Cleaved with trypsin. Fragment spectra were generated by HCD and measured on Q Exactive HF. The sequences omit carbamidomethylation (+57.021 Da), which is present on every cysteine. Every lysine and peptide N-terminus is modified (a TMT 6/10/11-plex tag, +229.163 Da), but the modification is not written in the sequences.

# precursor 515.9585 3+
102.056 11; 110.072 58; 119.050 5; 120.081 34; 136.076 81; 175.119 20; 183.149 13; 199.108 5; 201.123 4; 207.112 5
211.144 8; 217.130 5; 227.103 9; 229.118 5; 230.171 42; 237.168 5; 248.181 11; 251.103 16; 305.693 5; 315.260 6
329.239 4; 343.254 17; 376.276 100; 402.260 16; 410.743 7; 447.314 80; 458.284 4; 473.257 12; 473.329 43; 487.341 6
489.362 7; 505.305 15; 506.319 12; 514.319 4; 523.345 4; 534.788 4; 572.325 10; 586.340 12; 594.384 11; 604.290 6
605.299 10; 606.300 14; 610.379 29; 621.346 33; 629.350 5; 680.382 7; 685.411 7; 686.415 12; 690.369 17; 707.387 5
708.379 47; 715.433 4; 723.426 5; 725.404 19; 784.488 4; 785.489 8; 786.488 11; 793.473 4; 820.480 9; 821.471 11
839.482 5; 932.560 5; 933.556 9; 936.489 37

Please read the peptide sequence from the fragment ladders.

The 3+ precursor at m/z 515.9585 corresponds to a neutral mass of 1544.854 Da.

Stepping through the y ions from the C-terminus, beginning from water plus a proton (19.018):
y1 376.276: +357.258 = K(+229.16)
y2 447.314: +71.038 = A
y3 610.379: +163.065 = Y
y4 725.404: +115.025 = D
MH+ exceeds the last y ion by 820.46, corresponding to a stretch of undetermined residues

b series, read from the N-terminus, beginning at a proton (1.007):
b1 343.254: +342.247 = L/I with the terminal +229.16
b2 506.319: +163.065 = Y
b3 621.346: +115.027 = D
b4 708.379: +87.033 = S
b6 936.489: +228.110 = a gap that could be D + L/I, or E + V, or M + P
MH+ less water exceeds the last b ion by 591.36, corresponding to a stretch of undetermined residues

Between the cleavages of b 708.379 and y 725.404, by the precursor mass: 113.09 = L/I

The spectrum is assigned to IYDSLDYAK, calculated mass 1544.849 Da. The ladders do not distinguish L from I.

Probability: 99%
Assigned peaks: 136.08 imm Y; 201.12 int SL; 229.12 int LD; 230.17 tag ion; 305.69 y3++; 315.26 a1; 343.25 b1; 376.28 y1; 410.74 y5-H2O++; 447.31 y2; 506.32 b2; 610.38 y3; 621.35 b3; 680.38 a4; 690.37 b4-H2O; 708.38 b4; 725.40 y4; 820.48 y5-H2O; 936.49 b6